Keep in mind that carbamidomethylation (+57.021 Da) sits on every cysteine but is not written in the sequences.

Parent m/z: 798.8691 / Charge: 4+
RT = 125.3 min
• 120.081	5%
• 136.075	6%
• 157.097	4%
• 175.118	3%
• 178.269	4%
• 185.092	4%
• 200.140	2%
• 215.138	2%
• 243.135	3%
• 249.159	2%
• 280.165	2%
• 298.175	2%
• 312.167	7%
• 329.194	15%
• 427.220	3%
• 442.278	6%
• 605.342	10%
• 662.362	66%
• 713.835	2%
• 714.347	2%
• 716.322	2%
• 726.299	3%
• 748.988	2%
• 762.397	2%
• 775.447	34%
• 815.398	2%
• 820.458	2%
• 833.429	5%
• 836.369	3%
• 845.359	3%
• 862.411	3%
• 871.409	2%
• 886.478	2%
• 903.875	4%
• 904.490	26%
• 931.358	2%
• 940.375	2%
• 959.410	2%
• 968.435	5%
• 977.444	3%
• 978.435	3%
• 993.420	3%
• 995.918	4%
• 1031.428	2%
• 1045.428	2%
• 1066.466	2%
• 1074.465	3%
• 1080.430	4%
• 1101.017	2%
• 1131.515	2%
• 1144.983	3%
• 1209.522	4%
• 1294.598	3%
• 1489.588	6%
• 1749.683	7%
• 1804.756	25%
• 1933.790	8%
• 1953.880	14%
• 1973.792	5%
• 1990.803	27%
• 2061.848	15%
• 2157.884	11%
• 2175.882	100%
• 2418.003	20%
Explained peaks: y12++ = 714.35, y14++ = 836.37, y18 = 2175.88, y2-H2O = 200.14, y18-H2O = 2157.88, F immonium = 120.08, Y immonium = 136.08
Peptide: GNITRIQFSMMQNDESFNYIFGDEHAK
Posterior probability: 60%
Lower-ranked matches: none of these [40%]
Measured neutral mass: 3191.447 Da

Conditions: Derived from Staphylococcus aureus. Digestion enzyme: trypsin. Analysis was carried out on Orbitrap Fusion Lumos.